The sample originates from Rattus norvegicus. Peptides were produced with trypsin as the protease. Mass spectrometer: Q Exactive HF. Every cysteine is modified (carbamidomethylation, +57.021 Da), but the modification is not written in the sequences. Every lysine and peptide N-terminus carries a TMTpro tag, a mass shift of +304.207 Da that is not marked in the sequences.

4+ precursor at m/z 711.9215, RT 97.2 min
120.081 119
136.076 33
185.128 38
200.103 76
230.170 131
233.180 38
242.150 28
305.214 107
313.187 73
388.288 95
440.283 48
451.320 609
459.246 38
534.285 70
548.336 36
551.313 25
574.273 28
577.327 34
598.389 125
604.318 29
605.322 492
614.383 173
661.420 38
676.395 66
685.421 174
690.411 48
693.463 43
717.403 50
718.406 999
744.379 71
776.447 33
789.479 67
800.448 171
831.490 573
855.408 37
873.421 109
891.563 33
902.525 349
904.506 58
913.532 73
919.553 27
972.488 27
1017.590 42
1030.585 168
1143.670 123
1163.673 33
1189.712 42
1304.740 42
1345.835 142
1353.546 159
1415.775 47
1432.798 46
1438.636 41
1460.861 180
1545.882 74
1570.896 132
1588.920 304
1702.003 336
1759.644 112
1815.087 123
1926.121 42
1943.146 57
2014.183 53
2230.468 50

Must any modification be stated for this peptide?
Nope.

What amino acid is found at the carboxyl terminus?
Lysine, i.e. K.

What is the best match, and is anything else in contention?
DNALLAQLIQDKLDAYK
Est. probability: 99%
Not ruled out: none

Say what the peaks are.
718.406 -> b4; 451.320 -> y1; 831.490 -> b5; 605.322 -> b3; 902.525 -> b6; 1702.003 -> y9; 1588.920 -> y8; 1460.861 -> y7; 685.421 -> y3; 614.383 -> y2; 800.448 -> y4; 1030.585 -> b7; 1345.835 -> y6; 1570.896 -> y8-H2O; 1143.670 -> b8; 1815.087 -> y10; 305.214 -> intact tag; 200.103 -> internal AQ; 913.532 -> y5; 313.187 -> internal LAQ; 534.285 -> b2; 789.479 -> internal IQDK; 676.395 -> internal QDK; 1943.146 -> y11; 2014.183 -> y12; 690.411 -> a4; 1926.121 -> y11-NH3; 185.128 -> internal AL; 661.420 -> internal DKL; 548.336 -> internal DK; 577.327 -> a3; 776.447 -> internal DKLD; 136.076 -> imm. Y; 242.150 -> internal QL

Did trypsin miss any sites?
The number of missed sites is 1: after K12.

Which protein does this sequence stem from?
Syntaxin-binding protein 1 (Stxbp1, P61765), residues 197 to 213.

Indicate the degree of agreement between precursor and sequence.
m/z calculated: 711.9217. Resulting error: -0.3 ppm.

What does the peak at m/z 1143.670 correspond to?
mz=1143.670; ion=b8; description=the first 8 residues (DNALLAQL), charge 1+